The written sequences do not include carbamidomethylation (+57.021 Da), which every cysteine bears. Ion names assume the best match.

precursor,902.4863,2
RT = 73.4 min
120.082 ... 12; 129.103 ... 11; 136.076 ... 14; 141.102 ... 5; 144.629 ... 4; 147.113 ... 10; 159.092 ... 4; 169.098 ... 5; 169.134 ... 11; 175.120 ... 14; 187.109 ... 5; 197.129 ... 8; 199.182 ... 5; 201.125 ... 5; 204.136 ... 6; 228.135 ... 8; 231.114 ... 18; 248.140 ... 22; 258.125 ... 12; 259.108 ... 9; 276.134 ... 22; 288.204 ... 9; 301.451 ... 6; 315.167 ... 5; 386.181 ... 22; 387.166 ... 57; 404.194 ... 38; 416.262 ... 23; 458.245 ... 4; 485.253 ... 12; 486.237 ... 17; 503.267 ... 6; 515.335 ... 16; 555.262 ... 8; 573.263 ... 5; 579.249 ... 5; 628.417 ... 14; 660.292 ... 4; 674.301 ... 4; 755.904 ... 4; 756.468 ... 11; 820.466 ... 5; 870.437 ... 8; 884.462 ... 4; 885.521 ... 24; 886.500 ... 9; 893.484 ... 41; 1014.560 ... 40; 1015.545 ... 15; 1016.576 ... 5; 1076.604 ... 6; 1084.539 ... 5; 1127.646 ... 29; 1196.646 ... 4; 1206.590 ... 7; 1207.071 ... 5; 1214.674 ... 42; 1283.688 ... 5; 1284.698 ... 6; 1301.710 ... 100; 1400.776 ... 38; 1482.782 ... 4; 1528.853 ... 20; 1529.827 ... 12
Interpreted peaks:
175.120	y(1) +R
288.204	y(2) +L
416.262	y(3) +Q
515.335	y(4) +V
628.417	y(5) +L
756.468	y(6) +Q
885.521	y(7) +E
1014.560	y(8) +E
1127.646	y(9) +L
1214.674	y(10) +S
1301.710	y(11) +S
1400.776	y(12) +V
1528.853	y(13) +Q
276.134	b(2) +QF
404.194	b(3) +Q
503.267	b(4) +V
1283.688	y(11)-H2O
1284.698	y(11)-NH3
258.125	b(2)-H2O
259.108	b(2)-NH3
386.181	b(3)-H2O
387.166	b(3)-NH3
485.253	b(4)-H2O
486.237	b(4)-NH3
573.263	b(5)-NH3
660.292	b(6)-NH3
248.140	a(2)
893.484	prec-H2O++
169.098	internal VS-H2O
187.109	internal VS
201.125	internal SL
228.135	internal QV
315.167	internal QVS
120.082	Imm-F
Best hit: QFQVSSLEEQLVQLR (prob. 0.99)
Formula: C79H130N22O26
Monoisotopic mass: 1802.9527 Da
Precursor mass error: +3.0 ppm
Bonds covered: 13 of 14
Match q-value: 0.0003
Source protein: Keratin 92 (krt92, A0A8M1N5Q5)
Residues: 338-352
Measured neutral mass: 1802.958 Da
Peptide ends: one end was not made by the enzyme
Stretches of unproven order: Q1-F2

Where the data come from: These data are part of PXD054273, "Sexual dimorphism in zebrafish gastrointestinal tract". The sample is from Danio rerio. The sample: material: gastrointestinal tract. enzyme=trypsin. Instrument: Q Exactive HF, HCD.